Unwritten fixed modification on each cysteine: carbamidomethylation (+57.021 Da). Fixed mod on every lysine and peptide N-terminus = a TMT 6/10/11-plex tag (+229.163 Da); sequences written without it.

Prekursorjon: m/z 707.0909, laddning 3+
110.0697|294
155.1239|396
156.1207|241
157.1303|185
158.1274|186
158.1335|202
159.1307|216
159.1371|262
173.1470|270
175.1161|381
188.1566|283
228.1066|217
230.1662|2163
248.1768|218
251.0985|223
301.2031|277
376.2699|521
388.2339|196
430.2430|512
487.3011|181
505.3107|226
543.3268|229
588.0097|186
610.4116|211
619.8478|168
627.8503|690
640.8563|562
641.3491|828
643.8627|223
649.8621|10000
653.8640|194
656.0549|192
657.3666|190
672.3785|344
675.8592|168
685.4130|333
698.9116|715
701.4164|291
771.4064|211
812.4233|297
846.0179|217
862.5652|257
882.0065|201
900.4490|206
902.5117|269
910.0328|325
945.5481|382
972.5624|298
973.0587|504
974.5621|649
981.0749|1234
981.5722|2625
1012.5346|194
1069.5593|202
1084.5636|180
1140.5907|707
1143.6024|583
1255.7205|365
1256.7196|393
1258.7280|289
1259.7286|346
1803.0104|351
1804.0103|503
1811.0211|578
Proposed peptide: AELNNEKKEK
Conf.: fairly high, 90%
Theoretical neutral mass: 2118.2820 Da; Error: -14.7 ppm; Cleavages seen: 9 of 9; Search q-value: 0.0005; Source protein: AP-2 complex subunit beta (Ap2b1, Q9DBG3); Location: 20-29; Taxon: Mus musculus; Order not fixed by the main ion series: none
What each peak is:
376.27,y1
505.31,y2
862.57,y3
610.41,y4^2
910.03,y9^2
301.20,b1
430.24,b2
543.33,b3
657.37,b4
771.41,b5
900.45,b6
487.30,y2-H2O
701.42,prec-NH3^3
230.17,whole tag

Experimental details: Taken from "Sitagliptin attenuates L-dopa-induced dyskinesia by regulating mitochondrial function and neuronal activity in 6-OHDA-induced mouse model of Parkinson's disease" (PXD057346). Organism: Mus musculus. The sample: run type: fraction series; material: striatum; mixed conditions: vehicle + L-dopa and sitagliptin + L-dopa; fraction: fraction 01. Cleaved with trypsin. The instrument in this experiment was Orbitrap Exploris 240; ions were fragmented by HCD.